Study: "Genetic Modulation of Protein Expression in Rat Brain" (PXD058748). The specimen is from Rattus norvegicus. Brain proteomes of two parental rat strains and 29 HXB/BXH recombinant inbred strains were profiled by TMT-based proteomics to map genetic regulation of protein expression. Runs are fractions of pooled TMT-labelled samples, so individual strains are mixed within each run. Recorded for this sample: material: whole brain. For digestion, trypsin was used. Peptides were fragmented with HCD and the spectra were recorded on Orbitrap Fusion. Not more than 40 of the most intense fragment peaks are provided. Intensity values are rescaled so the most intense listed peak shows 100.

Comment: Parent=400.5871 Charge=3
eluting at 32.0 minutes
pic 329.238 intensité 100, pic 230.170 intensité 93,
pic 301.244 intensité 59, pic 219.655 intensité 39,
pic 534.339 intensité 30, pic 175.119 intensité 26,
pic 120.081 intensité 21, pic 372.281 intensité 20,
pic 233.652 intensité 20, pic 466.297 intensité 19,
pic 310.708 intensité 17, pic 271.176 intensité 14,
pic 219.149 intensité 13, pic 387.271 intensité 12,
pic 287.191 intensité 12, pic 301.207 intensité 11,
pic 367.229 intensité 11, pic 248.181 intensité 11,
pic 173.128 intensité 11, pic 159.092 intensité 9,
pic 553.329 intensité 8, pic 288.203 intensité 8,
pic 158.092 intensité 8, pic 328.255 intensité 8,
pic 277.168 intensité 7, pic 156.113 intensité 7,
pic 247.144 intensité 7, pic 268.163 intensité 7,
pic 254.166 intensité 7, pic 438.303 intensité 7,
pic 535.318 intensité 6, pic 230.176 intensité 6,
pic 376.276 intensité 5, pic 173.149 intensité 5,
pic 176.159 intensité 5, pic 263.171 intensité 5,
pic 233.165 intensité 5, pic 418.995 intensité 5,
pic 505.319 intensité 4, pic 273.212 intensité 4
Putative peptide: (+229.16)-VHSIFVLR
Probability correct: 0.99
Modifications: a TMT 6/10/11-plex tag on the N-terminus | Chemical formula: C54[13C]4H95N14[15N]O12 | Monoisotopic mass: 1198.7389 Da | Precursor mass error: +0.5 ppm | Bond coverage: 7 of 7 | Protein match: Dol-P-Man:Man(5)GlcNAc(2)-PP-Dol alpha-1,3-mannosyltransferase (Alg3, F1M8K7) | Stretches of unproven order: none
Explained peaks:
pic 329.238 intensité 100 b(1)+, pic 230.170 intensité 93 intact tag,
pic 301.244 intensité 59 a(1)+, pic 219.655 intensité 39 ?,
pic 534.339 intensité 30 y(4)+, pic 175.119 intensité 26 y(1)+,
pic 120.081 intensité 21 immonium F, pic 372.281 intensité 20 ?,
pic 233.652 intensité 20 b(2)++, pic 466.297 intensité 19 b(2)+,
pic 310.708 intensité 17 ?, pic 271.176 intensité 14 y(2)-NH3+,
pic 219.149 intensité 13 int(FV-CO), pic 387.271 intensité 12 y(3)+,
pic 287.191 intensité 12 ?, pic 301.207 intensité 11 ?,
pic 367.229 intensité 11 ?, pic 248.181 intensité 11 ?,
pic 173.128 intensité 11 ?, pic 159.092 intensité 9 ?,
pic 553.329 intensité 8 b(3)+, pic 288.203 intensité 8 y(2)+,
pic 158.092 intensité 8 y(1)-NH3+, pic 328.255 intensité 8 ?,
pic 277.168 intensité 7 b(3)++, pic 156.113 intensité 7 ?,
pic 247.144 intensité 7 int(FV), pic 268.163 intensité 7 b(3)-H2O++,
pic 254.166 intensité 7 ?, pic 438.303 intensité 7 a(2)+,
pic 535.318 intensité 6 b(3)-H2O+, pic 230.176 intensité 6 ?,
pic 376.276 intensité 5 ?, pic 173.149 intensité 5 ?,
pic 176.159 intensité 5 ?, pic 263.171 intensité 5 ?,
pic 233.165 intensité 5 ?, pic 418.995 intensité 5 ?,
pic 505.319 intensité 4 ?, pic 273.212 intensité 4 ?